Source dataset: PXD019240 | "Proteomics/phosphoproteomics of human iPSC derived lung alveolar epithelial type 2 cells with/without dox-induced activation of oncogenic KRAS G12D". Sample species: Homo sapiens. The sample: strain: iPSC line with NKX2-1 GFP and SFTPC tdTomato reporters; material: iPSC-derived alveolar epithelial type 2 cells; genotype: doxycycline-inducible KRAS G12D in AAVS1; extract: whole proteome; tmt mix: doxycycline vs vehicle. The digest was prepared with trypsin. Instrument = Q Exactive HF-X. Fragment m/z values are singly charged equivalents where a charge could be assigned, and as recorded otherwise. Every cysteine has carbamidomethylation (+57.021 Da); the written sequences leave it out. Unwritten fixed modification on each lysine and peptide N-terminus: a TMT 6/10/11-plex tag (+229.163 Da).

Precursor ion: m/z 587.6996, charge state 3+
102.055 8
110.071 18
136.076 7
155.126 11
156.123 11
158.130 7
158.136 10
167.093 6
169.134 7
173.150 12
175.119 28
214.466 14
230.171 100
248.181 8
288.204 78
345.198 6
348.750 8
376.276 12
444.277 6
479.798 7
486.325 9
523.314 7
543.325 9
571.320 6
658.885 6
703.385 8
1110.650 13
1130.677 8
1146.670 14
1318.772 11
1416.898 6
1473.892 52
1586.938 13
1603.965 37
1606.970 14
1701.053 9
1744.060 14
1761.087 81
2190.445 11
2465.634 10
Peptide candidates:
1) DIEGKKDIR (fairly confident)
Chemical formula: C69[13C]12H140N17[15N]3O22
Calculated monoisotopic mass: 1760.0765 Da
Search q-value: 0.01
Protein: Dynamin-2 (DNM2, P50570)
Protein positions: 241-249
Organism: Homo sapiens
Measured neutral mass: 1760.077 Da
Stretches of unproven order: I2-D7
Fragment ions:
175.12: y1
288.20: y2
1416.90: y8
345.20: b1
1473.89: b7
1761.09: precursor
102.06: Imm-E
230.17: whole tag